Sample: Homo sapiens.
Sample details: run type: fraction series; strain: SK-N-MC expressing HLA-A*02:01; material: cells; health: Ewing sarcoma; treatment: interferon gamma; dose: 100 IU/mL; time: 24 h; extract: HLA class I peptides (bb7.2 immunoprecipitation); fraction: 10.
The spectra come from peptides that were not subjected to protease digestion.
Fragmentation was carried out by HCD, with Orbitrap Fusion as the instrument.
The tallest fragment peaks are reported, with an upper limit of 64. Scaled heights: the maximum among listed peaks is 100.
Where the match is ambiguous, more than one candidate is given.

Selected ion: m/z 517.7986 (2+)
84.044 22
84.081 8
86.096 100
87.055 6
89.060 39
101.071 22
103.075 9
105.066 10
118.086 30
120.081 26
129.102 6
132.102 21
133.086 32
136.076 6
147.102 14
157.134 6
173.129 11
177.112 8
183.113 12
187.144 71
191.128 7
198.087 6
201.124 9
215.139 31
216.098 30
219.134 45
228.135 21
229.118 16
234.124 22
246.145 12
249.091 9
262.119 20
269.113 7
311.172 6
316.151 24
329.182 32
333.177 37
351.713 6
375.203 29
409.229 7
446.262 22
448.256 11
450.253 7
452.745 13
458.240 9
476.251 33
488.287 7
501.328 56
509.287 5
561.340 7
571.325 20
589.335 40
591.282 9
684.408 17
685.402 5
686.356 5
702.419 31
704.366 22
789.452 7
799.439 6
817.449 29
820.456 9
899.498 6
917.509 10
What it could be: {"TINFIISQV": 0.99}
PTMs: none | Calculated monoisotopic mass: 1033.5808 Da | Share of listed intensity explained: 68% | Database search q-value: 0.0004 | Source protein: Cytoskeleton-associated protein 5 (CKAP5, Q14008) | Location: 1541-1549 | Taxon: Homo sapiens | Neutral mass: 1033.583 Da | Residues whose order the peaks leave open: T1-I2
Annotation: [(84.044, "immonium Q-NH3"), (86.096, "immonium L/I"), (87.055, "immonium N"), (101.071, "immonium Q"), (118.086, "y1"), (120.081, "immonium F"), (173.129, "IS-CO internal"), (183.113, "IS-H2O internal"), (187.144, "a2"), (198.087, "SQ-H2O internal"), (201.124, "IS internal"), (215.139, "b2"), (216.098, "SQ internal"), (228.135, "y2-H2O"), (229.118, "y2-NH3"), (234.124, "NF-CO internal"), (246.145, "y2"), (262.119, "NF internal"), (311.172, "b3-H2O"), (316.151, "y3-NH3"), (329.182, "b3"), (333.177, "y3"), (375.203, "INF internal"), (446.262, "y4"), (448.256, "a4"), (458.240, "b4-H2O"), (476.251, "b4"), (488.287, "INFI internal"), (509.287, "p-NH3^2"), (561.340, "a5"), (571.325, "b5-H2O"), (589.335, "b5"), (684.408, "b6-H2O"), (702.419, "b6"), (789.452, "b7"), (820.456, "y7"), (899.498, "b8-H2O"), (917.509, "b8")]